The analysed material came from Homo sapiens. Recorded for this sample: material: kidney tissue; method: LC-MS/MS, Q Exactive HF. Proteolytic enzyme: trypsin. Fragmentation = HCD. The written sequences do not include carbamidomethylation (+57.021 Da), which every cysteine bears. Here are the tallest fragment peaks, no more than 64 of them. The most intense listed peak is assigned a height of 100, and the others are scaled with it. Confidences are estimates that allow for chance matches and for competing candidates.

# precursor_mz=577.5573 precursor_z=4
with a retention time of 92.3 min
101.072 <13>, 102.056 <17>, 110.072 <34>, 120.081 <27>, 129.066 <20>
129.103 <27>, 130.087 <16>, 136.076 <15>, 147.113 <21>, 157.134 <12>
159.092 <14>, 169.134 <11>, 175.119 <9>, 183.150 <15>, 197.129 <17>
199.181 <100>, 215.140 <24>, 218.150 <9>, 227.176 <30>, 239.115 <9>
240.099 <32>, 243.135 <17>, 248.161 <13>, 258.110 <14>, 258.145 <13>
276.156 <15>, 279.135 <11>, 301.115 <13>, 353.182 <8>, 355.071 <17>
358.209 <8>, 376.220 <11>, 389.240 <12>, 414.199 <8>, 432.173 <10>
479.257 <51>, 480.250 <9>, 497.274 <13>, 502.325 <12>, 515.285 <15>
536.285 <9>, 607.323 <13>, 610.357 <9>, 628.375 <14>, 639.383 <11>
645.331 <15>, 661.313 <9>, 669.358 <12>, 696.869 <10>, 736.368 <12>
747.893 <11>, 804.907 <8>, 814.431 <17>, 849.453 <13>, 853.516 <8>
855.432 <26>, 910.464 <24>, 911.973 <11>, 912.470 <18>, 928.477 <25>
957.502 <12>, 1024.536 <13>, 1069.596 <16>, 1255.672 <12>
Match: LLEQLTDTHWTDLTHLIEK with an M+1 precursor [90%]
Modified residues: none
Calculated monoisotopic mass: 2305.1954 Da
Explained intensity: 42%
Bonds covered: 13 of 18
Protein's organism: Homo sapiens
Precursor neutral mass: 2306.200 Da (M+1 peak)
Residues whose order the peaks leave open: E3-Q4, D7-T8, T11-D12, L13-T14
Matched peaks:
| m/z | ion |
|---|---|
| 147.113 | y1 |
| 276.156 | y2 |
| 389.240 | y3 |
| 502.325 | y4 |
| 639.383 | y5 |
| 853.516 | y7 |
| 1069.596 | y9 |
| 1255.672 | y10 |
| 696.869 | y11(2+) |
| 804.907 | y13(2+) |
| 855.432 | y14(2+) |
| 911.973 | y15(2+) |
| 227.176 | b2 |
| 129.103 | y1-H2O |
| 130.087 | y1-NH3 |
| 258.145 | y2-H2O |
| 199.181 | a2 |
| 101.072 | imm Q |
| 102.056 | imm E |
| 110.072 | imm H |
| 159.092 | imm W |
| 912.470 | y15(2+) M+1 |